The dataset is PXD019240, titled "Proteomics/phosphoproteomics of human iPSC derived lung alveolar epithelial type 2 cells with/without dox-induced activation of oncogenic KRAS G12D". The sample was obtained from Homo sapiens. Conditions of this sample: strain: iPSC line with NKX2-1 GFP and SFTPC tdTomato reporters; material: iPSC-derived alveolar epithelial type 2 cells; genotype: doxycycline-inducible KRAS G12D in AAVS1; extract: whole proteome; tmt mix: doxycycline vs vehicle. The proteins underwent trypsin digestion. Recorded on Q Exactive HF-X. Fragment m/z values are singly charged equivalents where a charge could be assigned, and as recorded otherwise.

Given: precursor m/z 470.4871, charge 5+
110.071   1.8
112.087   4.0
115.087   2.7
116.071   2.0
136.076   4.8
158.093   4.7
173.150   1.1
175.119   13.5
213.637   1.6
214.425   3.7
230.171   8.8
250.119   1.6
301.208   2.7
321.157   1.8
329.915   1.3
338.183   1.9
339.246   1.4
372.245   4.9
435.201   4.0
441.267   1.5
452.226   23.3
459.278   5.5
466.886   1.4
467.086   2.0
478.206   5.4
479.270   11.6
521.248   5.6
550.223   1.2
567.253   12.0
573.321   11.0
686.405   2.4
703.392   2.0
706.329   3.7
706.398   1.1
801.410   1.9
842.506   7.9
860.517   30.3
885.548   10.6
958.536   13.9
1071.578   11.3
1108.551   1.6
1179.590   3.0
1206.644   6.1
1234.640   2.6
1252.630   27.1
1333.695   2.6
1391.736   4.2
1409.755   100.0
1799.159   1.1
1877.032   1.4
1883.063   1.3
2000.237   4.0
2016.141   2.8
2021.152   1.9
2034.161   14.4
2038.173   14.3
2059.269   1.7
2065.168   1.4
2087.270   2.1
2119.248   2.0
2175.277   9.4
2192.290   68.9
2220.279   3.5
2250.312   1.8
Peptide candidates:
1. (tmt)-AK(tmt)K(tmt)PEK(tmt)EASNSSR, probable
Modified residues: a TMT 6/10/11-plex tag on the N-terminus, a TMT 6/10/11-plex tag on K2, a TMT 6/10/11-plex tag on K3 and a TMT 6/10/11-plex tag on K6
Error: -0.2 ppm
Explained intensity: 10%
Bond coverage: 6 of 12
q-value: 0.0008
Organism: Homo sapiens
Precursor neutral mass: 2347.399 Da
Residues the ladder does not order: P4-A8, S9-N10
What each peak is: imm(R-NH3) (112.087), y1-NH3 (158.093), y1 (175.119), whole tag (230.171), b1 (301.208), b3+++ (339.246), precursor-H2O^5 (466.886), precursor-NH3^5 (467.086), y10 (1333.695), b8 (1799.159), b10 (2000.237), a11 (2059.269), b11 (2087.270)